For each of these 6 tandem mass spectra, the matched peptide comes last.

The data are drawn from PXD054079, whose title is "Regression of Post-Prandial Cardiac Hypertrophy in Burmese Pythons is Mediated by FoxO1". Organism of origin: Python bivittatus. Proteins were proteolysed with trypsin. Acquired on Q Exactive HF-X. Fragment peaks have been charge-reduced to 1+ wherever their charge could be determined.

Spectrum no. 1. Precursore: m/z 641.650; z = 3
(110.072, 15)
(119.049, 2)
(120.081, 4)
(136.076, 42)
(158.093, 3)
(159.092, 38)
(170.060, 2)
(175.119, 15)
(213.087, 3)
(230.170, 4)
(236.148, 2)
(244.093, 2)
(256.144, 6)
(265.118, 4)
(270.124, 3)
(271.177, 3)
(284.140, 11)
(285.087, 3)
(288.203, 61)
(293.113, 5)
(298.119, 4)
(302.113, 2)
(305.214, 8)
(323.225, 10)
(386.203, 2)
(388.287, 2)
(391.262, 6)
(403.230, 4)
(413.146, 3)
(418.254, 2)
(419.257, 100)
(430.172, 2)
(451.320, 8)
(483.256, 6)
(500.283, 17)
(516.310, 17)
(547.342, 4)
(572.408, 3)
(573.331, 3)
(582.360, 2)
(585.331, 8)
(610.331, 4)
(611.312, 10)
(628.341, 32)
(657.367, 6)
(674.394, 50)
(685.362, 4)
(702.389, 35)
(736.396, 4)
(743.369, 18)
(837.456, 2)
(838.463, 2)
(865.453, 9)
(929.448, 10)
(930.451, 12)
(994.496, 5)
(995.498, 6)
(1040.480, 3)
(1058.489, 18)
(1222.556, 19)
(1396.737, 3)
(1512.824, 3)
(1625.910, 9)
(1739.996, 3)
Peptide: [TMTpro]-NPWYEWDQPDLR
Confidence: confident
Marked peaks:
(110.072, 15) <n/a>
(119.049, 2) <n/a>
(120.081, 4) <n/a>
(136.076, 42) <immonium Y>
(158.093, 3) <y1-NH3>
(159.092, 38) <immonium W>
(170.060, 2) <n/a>
(175.119, 15) <y1>
(213.087, 3) <internal PD>
(230.170, 4) <n/a>
(236.148, 2) <n/a>
(244.093, 2) <internal DQ>
(256.144, 6) <internal PW-CO>
(265.118, 4) <internal YE-CO>
(270.124, 3) <n/a>
(271.177, 3) <y2-NH3>
(284.140, 11) <internal PW>
(285.087, 3) <n/a>
(288.203, 61) <y2>
(293.113, 5) <internal YE>
(298.119, 4) <n/a>
(302.113, 2) <internal WD>
(305.214, 8) <whole tag>
(323.225, 10) <n/a>
(386.203, 2) <y3-NH3>
(388.287, 2) <n/a>
(391.262, 6) <a1>
(403.230, 4) <y3>
(413.146, 3) <n/a>
(418.254, 2) <n/a>
(419.257, 100) <b1>
(430.172, 2) <internal WDQ>
(451.320, 8) <n/a>
(483.256, 6) <y4-NH3>
(500.283, 17) <y4>
(516.310, 17) <b2>
(547.342, 4) <n/a>
(572.408, 3) <n/a>
(573.331, 3) <n/a>
(582.360, 2) <n/a>
(585.331, 8) <n/a>
(610.331, 4) <y5-H2O>
(611.312, 10) <y5-NH3>
(628.341, 32) <y5>
(657.367, 6) <n/a>
(674.394, 50) <a3>
(685.362, 4) <b3-NH3>
(702.389, 35) <b3>
(736.396, 4) <n/a>
(743.369, 18) <y6>
(837.456, 2) <a4>
(838.463, 2) <n/a>
(865.453, 9) <b4>
(929.448, 10) <y7>
(930.451, 12) <n/a>
(994.496, 5) <b5>
(995.498, 6) <b5 isotope>
(1040.480, 3) <y8-H2O>
(1058.489, 18) <y8>
(1222.556, 19) <n/a>
(1396.737, 3) <n/a>
(1512.824, 3) <n/a>
(1625.910, 9) <n/a>
(1739.996, 3) <n/a>

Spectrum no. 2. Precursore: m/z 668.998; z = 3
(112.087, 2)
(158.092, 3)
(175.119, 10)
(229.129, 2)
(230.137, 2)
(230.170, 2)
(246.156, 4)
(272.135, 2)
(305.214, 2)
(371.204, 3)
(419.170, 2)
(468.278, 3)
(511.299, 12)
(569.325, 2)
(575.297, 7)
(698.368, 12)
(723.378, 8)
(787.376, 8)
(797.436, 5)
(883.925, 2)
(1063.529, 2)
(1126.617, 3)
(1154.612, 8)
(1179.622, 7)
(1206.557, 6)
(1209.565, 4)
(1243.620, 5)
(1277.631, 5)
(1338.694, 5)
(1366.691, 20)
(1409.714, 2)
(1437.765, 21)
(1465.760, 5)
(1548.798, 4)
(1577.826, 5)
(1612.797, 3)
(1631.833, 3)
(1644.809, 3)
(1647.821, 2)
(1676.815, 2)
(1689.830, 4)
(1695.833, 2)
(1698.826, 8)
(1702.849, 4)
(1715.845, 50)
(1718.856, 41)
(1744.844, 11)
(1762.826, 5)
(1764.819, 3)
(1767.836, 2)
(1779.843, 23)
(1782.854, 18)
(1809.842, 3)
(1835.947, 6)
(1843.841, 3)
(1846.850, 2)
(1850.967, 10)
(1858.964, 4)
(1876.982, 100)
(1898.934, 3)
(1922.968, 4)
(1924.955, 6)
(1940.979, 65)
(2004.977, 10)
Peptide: [TMTpro]-YTEVSNRPDVM[Oxidation]M[Oxidation]AR
Confidence: probable
Marked peaks:
(112.087, 2) <immonium R-NH3>
(158.092, 3) <y1-NH3>
(175.119, 10) <y1>
(229.129, 2) <y2-NH3>
(230.137, 2) <n/a>
(230.170, 2) <n/a>
(246.156, 4) <y2>
(272.135, 2) <n/a>
(305.214, 2) <whole tag>
(371.204, 3) <n/a>
(419.170, 2) <n/a>
(468.278, 3) <b1>
(511.299, 12) <n/a>
(569.325, 2) <b2>
(575.297, 7) <y5-CH4SO>
(698.368, 12) <b3>
(723.378, 8) <n/a>
(787.376, 8) <y7-CH4SO>
(797.436, 5) <b4>
(883.925, 2) <n/a>
(1063.529, 2) <n/a>
(1126.617, 3) <a7>
(1154.612, 8) <b7>
(1179.622, 7) <n/a>
(1206.557, 6) <n/a>
(1209.565, 4) <n/a>
(1243.620, 5) <y11-CH4SO>
(1277.631, 5) <n/a>
(1338.694, 5) <a9>
(1366.691, 20) <b9>
(1409.714, 2) <n/a>
(1437.765, 21) <a10>
(1465.760, 5) <b10>
(1548.798, 4) <b11-CH4SO>
(1577.826, 5) <n/a>
(1612.797, 3) <b11>
(1631.833, 3) <n/a>
(1644.809, 3) <n/a>
(1647.821, 2) <n/a>
(1676.815, 2) <n/a>
(1689.830, 4) <n/a>
(1695.833, 2) <b12-CH4SO>
(1698.826, 8) <n/a>
(1702.849, 4) <n/a>
(1715.845, 50) <n/a>
(1718.856, 41) <n/a>
(1744.844, 11) <n/a>
(1762.826, 5) <n/a>
(1764.819, 3) <n/a>
(1767.836, 2) <n/a>
(1779.843, 23) <n/a>
(1782.854, 18) <n/a>
(1809.842, 3) <n/a>
(1835.947, 6) <n/a>
(1843.841, 3) <n/a>
(1846.850, 2) <n/a>
(1850.967, 10) <n/a>
(1858.964, 4) <n/a>
(1876.982, 100) <n/a>
(1898.934, 3) <n/a>
(1922.968, 4) <n/a>
(1924.955, 6) <n/a>
(1940.979, 65) <n/a>
(2004.977, 10) <prec>

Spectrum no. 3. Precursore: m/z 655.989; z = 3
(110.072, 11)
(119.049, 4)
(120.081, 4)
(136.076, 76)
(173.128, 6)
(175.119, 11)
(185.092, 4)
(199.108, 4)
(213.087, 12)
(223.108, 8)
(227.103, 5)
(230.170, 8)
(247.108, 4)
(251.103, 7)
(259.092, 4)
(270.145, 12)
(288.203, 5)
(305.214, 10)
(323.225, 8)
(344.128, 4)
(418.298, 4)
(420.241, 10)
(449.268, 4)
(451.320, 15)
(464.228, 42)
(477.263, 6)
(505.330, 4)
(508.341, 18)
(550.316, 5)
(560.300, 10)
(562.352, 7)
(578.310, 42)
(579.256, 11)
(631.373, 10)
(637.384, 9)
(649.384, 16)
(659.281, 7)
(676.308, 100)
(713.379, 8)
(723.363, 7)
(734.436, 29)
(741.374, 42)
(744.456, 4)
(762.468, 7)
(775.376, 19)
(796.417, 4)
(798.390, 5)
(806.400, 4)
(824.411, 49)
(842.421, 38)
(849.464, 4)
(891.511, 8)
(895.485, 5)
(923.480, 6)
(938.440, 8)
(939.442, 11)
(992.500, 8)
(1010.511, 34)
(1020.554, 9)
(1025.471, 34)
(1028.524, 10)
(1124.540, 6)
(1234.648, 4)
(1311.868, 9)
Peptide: [TMTpro]-DGTYTVSYVPDMTGR
Confidence: confident
Marked peaks:
(110.072, 11) <n/a>
(119.049, 4) <n/a>
(120.081, 4) <n/a>
(136.076, 76) <immonium Y>
(173.128, 6) <n/a>
(175.119, 11) <y1>
(185.092, 4) <internal PD-CO>
(199.108, 4) <n/a>
(213.087, 12) <internal PD>
(223.108, 8) <internal SY-CO>
(227.103, 5) <n/a>
(230.170, 8) <n/a>
(247.108, 4) <n/a>
(251.103, 7) <internal SY>
(259.092, 4) <n/a>
(270.145, 12) <n/a>
(288.203, 5) <n/a>
(305.214, 10) <whole tag>
(323.225, 8) <n/a>
(344.128, 4) <internal PDM>
(418.298, 4) <n/a>
(420.241, 10) <b1>
(449.268, 4) <a2>
(451.320, 15) <n/a>
(464.228, 42) <y4>
(477.263, 6) <b2>
(505.330, 4) <n/a>
(508.341, 18) <n/a>
(550.316, 5) <a3>
(560.300, 10) <b3-H2O>
(562.352, 7) <n/a>
(578.310, 42) <b3>
(579.256, 11) <y5>
(631.373, 10) <n/a>
(637.384, 9) <n/a>
(649.384, 16) <n/a>
(659.281, 7) <y6-NH3>
(676.308, 100) <y6>
(713.379, 8) <a4>
(723.363, 7) <b4-H2O>
(734.436, 29) <n/a>
(741.374, 42) <b4>
(744.456, 4) <n/a>
(762.468, 7) <n/a>
(775.376, 19) <y7>
(796.417, 4) <n/a>
(798.390, 5) <n/a>
(806.400, 4) <n/a>
(824.411, 49) <b5-H2O>
(842.421, 38) <b5>
(849.464, 4) <n/a>
(891.511, 8) <n/a>
(895.485, 5) <n/a>
(923.480, 6) <b6-H2O>
(938.440, 8) <y8>
(939.442, 11) <n/a>
(992.500, 8) <n/a>
(1010.511, 34) <b7-H2O>
(1020.554, 9) <n/a>
(1025.471, 34) <y9>
(1028.524, 10) <b7>
(1124.540, 6) <y10>
(1234.648, 4) <n/a>
(1311.868, 9) <n/a>

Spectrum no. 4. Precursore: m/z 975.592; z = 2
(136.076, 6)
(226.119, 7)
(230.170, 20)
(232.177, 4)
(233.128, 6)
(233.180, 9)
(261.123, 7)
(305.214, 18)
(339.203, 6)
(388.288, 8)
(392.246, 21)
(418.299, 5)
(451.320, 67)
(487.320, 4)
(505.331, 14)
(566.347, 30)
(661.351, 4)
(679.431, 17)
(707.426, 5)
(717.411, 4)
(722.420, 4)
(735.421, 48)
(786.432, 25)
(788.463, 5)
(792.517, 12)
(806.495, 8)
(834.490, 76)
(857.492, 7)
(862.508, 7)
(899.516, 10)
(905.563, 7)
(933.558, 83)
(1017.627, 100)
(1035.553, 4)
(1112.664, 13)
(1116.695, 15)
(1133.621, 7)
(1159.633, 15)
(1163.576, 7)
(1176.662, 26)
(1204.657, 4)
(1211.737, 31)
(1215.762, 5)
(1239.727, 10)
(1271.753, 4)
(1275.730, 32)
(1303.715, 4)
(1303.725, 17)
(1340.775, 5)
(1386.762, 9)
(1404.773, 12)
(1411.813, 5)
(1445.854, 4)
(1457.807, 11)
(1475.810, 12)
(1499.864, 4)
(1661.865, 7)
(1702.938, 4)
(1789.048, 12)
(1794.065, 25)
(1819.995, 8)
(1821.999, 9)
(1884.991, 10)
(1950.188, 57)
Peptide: [TMTpro]-SLTEVVPQLLDK[TMTpro]
Confidence: confident
Marked peaks:
(136.076, 6) <n/a>
(226.119, 7) <internal PQ>
(230.170, 20) <n/a>
(232.177, 4) <n/a>
(233.128, 6) <n/a>
(233.180, 9) <n/a>
(261.123, 7) <n/a>
(305.214, 18) <whole tag>
(339.203, 6) <internal PQL>
(388.288, 8) <n/a>
(392.246, 21) <b1>
(418.299, 5) <n/a>
(451.320, 67) <y1>
(487.320, 4) <b2-H2O>
(505.331, 14) <b2>
(566.347, 30) <y2>
(661.351, 4) <n/a>
(679.431, 17) <y3>
(707.426, 5) <a4>
(717.411, 4) <b4-H2O>
(722.420, 4) <n/a>
(735.421, 48) <b4>
(786.432, 25) <n/a>
(788.463, 5) <n/a>
(792.517, 12) <y4>
(806.495, 8) <a5>
(834.490, 76) <b5>
(857.492, 7) <n/a>
(862.508, 7) <n/a>
(899.516, 10) <n/a>
(905.563, 7) <a6>
(933.558, 83) <b6>
(1017.627, 100) <y6>
(1035.553, 4) <n/a>
(1112.664, 13) <n/a>
(1116.695, 15) <y7>
(1133.621, 7) <n/a>
(1159.633, 15) <n/a>
(1163.576, 7) <n/a>
(1176.662, 26) <n/a>
(1204.657, 4) <n/a>
(1211.737, 31) <n/a>
(1215.762, 5) <y8>
(1239.727, 10) <n/a>
(1271.753, 4) <b9>
(1275.730, 32) <n/a>
(1303.715, 4) <n/a>
(1303.725, 17) <n/a>
(1340.775, 5) <n/a>
(1386.762, 9) <n/a>
(1404.773, 12) <n/a>
(1411.813, 5) <n/a>
(1445.854, 4) <y10>
(1457.807, 11) <n/a>
(1475.810, 12) <n/a>
(1499.864, 4) <b11>
(1661.865, 7) <n/a>
(1702.938, 4) <n/a>
(1789.048, 12) <n/a>
(1794.065, 25) <n/a>
(1819.995, 8) <n/a>
(1821.999, 9) <n/a>
(1884.991, 10) <n/a>
(1950.188, 57) <prec>

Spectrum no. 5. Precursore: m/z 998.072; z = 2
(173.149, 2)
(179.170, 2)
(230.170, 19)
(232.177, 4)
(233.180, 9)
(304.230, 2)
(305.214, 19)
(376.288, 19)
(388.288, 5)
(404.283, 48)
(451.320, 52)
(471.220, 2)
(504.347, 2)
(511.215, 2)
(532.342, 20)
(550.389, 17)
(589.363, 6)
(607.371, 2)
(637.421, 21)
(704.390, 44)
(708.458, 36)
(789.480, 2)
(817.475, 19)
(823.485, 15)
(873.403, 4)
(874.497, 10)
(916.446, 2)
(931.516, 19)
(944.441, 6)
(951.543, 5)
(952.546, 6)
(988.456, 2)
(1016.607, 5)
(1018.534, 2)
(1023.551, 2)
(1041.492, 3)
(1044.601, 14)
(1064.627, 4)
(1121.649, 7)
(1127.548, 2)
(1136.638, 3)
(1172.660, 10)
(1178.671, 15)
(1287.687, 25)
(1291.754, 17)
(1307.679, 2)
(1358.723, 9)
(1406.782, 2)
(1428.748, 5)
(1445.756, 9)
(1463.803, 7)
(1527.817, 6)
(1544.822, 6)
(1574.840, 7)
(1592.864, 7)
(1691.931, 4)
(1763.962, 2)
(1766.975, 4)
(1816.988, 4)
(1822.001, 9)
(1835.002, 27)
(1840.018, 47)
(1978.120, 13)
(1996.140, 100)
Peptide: [TMTpro]-VQGDLGGLQDASVK[TMTpro]
Confidence: confident
Marked peaks:
(173.149, 2) <n/a>
(179.170, 2) <n/a>
(230.170, 19) <n/a>
(232.177, 4) <n/a>
(233.180, 9) <n/a>
(304.230, 2) <n/a>
(305.214, 19) <whole tag>
(376.288, 19) <a1>
(388.288, 5) <n/a>
(404.283, 48) <b1>
(451.320, 52) <y1>
(471.220, 2) <n/a>
(504.347, 2) <a2>
(511.215, 2) <n/a>
(532.342, 20) <b2>
(550.389, 17) <y2>
(589.363, 6) <b3>
(607.371, 2) <n/a>
(637.421, 21) <y3>
(704.390, 44) <b4>
(708.458, 36) <y4>
(789.480, 2) <a5>
(817.475, 19) <b5>
(823.485, 15) <y5>
(873.403, 4) <n/a>
(874.497, 10) <b6>
(916.446, 2) <n/a>
(931.516, 19) <b7>
(944.441, 6) <n/a>
(951.543, 5) <y6>
(952.546, 6) <n/a>
(988.456, 2) <n/a>
(1016.607, 5) <a8>
(1018.534, 2) <n/a>
(1023.551, 2) <n/a>
(1041.492, 3) <n/a>
(1044.601, 14) <b8>
(1064.627, 4) <y7>
(1121.649, 7) <y8>
(1127.548, 2) <n/a>
(1136.638, 3) <n/a>
(1172.660, 10) <b9>
(1178.671, 15) <y9>
(1287.687, 25) <b10>
(1291.754, 17) <y10>
(1307.679, 2) <n/a>
(1358.723, 9) <b11>
(1406.782, 2) <y11>
(1428.748, 5) <n/a>
(1445.756, 9) <b12>
(1463.803, 7) <y12>
(1527.817, 6) <n/a>
(1544.822, 6) <b13>
(1574.840, 7) <y13-NH3>
(1592.864, 7) <n/a>
(1691.931, 4) <n/a>
(1763.962, 2) <n/a>
(1766.975, 4) <n/a>
(1816.988, 4) <n/a>
(1822.001, 9) <n/a>
(1835.002, 27) <n/a>
(1840.018, 47) <n/a>
(1978.120, 13) <n/a>
(1996.140, 100) <n/a>

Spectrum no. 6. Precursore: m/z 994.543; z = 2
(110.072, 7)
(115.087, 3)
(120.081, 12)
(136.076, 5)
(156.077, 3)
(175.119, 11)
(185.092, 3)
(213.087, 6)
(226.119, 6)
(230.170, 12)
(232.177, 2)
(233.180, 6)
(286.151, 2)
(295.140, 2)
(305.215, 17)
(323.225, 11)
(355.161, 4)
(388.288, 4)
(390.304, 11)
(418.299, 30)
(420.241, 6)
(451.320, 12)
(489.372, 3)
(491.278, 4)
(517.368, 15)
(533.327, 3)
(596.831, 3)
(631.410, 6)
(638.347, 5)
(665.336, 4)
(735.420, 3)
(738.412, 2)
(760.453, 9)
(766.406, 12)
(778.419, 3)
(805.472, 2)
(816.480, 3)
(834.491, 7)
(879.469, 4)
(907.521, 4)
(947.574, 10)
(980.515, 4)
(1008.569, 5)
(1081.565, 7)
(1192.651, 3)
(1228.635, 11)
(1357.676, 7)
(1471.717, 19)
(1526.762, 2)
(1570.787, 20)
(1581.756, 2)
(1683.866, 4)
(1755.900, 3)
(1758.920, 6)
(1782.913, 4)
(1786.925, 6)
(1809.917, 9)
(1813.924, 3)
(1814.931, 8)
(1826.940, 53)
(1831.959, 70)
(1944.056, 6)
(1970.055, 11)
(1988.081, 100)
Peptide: [TMTpro]-LVNEFTTTLTNFQR
Confidence: confident
Marked peaks:
(110.072, 7) <n/a>
(115.087, 3) <n/a>
(120.081, 12) <immonium F>
(136.076, 5) <n/a>
(156.077, 3) <n/a>
(175.119, 11) <y1>
(185.092, 3) <n/a>
(213.087, 6) <n/a>
(226.119, 6) <n/a>
(230.170, 12) <n/a>
(232.177, 2) <n/a>
(233.180, 6) <n/a>
(286.151, 2) <y2-NH3>
(295.140, 2) <n/a>
(305.215, 17) <whole tag>
(323.225, 11) <n/a>
(355.161, 4) <n/a>
(388.288, 4) <n/a>
(390.304, 11) <a1>
(418.299, 30) <b1>
(420.241, 6) <n/a>
(451.320, 12) <n/a>
(489.372, 3) <a2>
(491.278, 4) <n/a>
(517.368, 15) <b2>
(533.327, 3) <n/a>
(596.831, 3) <n/a>
(631.410, 6) <b3>
(638.347, 5) <n/a>
(665.336, 4) <y5>
(735.420, 3) <n/a>
(738.412, 2) <n/a>
(760.453, 9) <b4>
(766.406, 12) <n/a>
(778.419, 3) <y6>
(805.472, 2) <n/a>
(816.480, 3) <n/a>
(834.491, 7) <n/a>
(879.469, 4) <y7>
(907.521, 4) <b5>
(947.574, 10) <n/a>
(980.515, 4) <y8>
(1008.569, 5) <b6>
(1081.565, 7) <y9>
(1192.651, 3) <b8-H2O>
(1228.635, 11) <y10>
(1357.676, 7) <y11>
(1471.717, 19) <y12>
(1526.762, 2) <n/a>
(1570.787, 20) <y13>
(1581.756, 2) <n/a>
(1683.866, 4) <n/a>
(1755.900, 3) <n/a>
(1758.920, 6) <n/a>
(1782.913, 4) <n/a>
(1786.925, 6) <n/a>
(1809.917, 9) <n/a>
(1813.924, 3) <n/a>
(1814.931, 8) <n/a>
(1826.940, 53) <n/a>
(1831.959, 70) <n/a>
(1944.056, 6) <n/a>
(1970.055, 11) <n/a>
(1988.081, 100) <prec>